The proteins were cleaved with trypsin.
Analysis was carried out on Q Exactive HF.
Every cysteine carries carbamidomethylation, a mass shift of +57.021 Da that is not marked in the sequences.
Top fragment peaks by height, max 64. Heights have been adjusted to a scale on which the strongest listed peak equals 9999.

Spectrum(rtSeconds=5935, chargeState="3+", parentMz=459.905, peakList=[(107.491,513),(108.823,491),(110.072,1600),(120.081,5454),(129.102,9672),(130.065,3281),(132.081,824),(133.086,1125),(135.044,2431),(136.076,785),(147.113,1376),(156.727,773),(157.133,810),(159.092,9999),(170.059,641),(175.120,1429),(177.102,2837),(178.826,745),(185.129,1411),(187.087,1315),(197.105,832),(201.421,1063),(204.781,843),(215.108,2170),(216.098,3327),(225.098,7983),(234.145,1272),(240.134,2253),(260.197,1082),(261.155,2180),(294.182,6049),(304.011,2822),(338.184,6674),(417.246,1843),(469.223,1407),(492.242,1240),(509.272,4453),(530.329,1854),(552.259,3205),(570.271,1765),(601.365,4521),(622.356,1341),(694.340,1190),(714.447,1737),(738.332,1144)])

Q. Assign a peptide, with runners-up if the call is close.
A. SHIMTWLSQKF 99%

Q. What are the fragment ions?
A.
  110.07 imm H
  120.08 imm F
  159.09 imm W
  197.11 a2+
  216.10 internal SQ
  225.10 b2+
  294.18 y2+
  338.18 b3+
  469.22 b4+
  492.24 y4-NH3+
  509.27 y4+
  552.26 b5-H2O+
  570.27 b5+
  622.36 y5+